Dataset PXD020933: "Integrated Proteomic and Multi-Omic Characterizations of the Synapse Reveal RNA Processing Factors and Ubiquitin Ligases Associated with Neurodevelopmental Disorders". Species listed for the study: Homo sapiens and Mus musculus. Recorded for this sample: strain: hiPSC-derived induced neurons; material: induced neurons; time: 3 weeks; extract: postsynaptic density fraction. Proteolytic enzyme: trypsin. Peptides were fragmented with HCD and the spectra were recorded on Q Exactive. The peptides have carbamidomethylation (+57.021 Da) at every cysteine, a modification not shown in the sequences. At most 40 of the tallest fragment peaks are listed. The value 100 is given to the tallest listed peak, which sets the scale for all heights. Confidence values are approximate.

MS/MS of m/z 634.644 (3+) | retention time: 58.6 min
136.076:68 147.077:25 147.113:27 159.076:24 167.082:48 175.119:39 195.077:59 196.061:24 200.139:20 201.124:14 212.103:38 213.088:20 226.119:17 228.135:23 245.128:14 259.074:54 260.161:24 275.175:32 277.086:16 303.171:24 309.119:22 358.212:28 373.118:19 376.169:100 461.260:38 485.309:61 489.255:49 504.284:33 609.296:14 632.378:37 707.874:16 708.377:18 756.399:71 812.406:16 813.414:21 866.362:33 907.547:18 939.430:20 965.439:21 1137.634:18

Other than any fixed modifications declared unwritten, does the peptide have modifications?
Yes. To be listed: oxidation on M2.

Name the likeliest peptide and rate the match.
EM[+15.9949]NPNYTEFKFPQIK [almost certain, 99%]

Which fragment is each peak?
m/z 147.113: y1
m/z 485.309: y4
m/z 632.378: y5
m/z 907.547: y7
m/z 1137.634: y9
m/z 707.874: y11²⁺
m/z 756.399: y12²⁺
m/z 813.414: y13²⁺
m/z 277.086: b2
m/z 213.088: b2-CH4SO
m/z 259.074: b2-H2O
m/z 373.118: b3-H2O
m/z 136.076: immonium Y
m/z 708.377: y11²⁺ 13C